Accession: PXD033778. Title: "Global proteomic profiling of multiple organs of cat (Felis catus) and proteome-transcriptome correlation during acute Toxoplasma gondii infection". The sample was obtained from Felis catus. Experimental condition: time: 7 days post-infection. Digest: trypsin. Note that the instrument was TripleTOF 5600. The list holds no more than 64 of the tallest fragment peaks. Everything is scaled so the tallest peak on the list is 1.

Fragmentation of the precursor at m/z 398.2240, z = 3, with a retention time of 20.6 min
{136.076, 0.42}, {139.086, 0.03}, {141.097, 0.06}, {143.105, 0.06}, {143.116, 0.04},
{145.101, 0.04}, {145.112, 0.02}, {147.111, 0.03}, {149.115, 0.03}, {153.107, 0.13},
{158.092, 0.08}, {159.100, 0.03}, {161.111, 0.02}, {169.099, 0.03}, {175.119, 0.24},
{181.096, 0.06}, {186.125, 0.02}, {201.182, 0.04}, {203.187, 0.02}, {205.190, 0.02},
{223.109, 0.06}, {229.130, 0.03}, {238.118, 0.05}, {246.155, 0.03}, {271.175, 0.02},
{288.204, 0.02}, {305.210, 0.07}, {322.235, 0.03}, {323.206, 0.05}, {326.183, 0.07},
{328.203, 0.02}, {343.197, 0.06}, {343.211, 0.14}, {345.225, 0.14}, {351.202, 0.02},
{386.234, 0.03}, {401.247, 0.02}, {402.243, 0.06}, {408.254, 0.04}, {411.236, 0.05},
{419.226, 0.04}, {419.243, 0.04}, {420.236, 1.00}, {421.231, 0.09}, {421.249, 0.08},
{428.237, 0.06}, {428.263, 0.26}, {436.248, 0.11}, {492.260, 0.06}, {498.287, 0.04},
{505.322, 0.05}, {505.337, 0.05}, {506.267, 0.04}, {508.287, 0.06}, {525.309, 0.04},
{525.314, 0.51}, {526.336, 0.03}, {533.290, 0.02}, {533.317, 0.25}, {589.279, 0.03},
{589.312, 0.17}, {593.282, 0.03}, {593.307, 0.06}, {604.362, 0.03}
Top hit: (+304.21)-DLAPM(+15.99)GIR [firm, 99%]
Mods: an iTRAQ 8-plex tag on the N-terminus and oxidation on M5 | Elemental formula: C44[13C]7H89N14[15N]O15S | Calculated monoisotopic mass: 1191.6588 Da | Precursor mass error: -7.3 ppm | Backbone bonds with an ion: 7 of 7 | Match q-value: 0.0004 | From protein: Ketoreductase domain-containing protein (HSD17B10, A0ABI7W894) | Residues: 185-192 | Species: Felis catus | Measured neutral mass: 1191.650 Da | Order not fixed by the main ion series: none
Matched peaks:
175.119,y1
288.204,y2
345.225,y3
492.260,y4
589.312,y5
420.236,b1
533.317,b2
604.362,b3
158.092,y1-NH3
271.175,y2-NH3
328.203,y3-NH3
428.263,y4-CH4SO
238.118,y4-NH3²⁺
525.314,y5-CH4SO
505.322,a2